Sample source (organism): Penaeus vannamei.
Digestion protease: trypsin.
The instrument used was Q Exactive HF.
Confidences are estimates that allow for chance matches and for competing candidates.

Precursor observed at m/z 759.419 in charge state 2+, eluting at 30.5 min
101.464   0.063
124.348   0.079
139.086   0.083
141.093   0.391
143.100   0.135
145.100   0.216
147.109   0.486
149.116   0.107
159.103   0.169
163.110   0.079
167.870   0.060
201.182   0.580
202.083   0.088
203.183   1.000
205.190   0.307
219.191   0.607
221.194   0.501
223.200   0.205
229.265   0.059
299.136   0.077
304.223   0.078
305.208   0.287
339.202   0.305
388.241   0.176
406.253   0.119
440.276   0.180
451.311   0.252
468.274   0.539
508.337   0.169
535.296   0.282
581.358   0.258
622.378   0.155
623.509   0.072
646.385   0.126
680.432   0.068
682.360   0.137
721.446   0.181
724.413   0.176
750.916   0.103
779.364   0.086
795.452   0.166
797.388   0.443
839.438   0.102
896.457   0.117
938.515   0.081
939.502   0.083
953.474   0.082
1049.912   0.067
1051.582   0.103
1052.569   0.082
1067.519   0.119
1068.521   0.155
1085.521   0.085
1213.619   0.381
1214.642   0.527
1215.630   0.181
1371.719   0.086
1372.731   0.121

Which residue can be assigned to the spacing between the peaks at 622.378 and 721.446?
The difference is 99.068, which corresponds to valine (V), residue mass 99.068.

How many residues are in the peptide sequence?
Its length is 8 residues.

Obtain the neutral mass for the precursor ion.
1516.823 Da; that is (m/z − 1.00728) times 2.

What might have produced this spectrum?
[+304.2054]-TEFDVGNK[+304.2054]
Assignment confidence: 0.99

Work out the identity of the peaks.
intact tag 305.208; b1 406.253; y1 451.311; b2 535.296; y3 622.378; b3 682.360; y4 721.446; b4-H2O 779.364; b4 797.388; b5 896.457; b6 953.474; b7 1067.519; b7 iso1 1068.521

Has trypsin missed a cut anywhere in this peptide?
No missed cleavages.

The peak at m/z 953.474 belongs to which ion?
That peak, m/z 953.474, is b6: the first 6 residues (TEFDVG), charge 1+.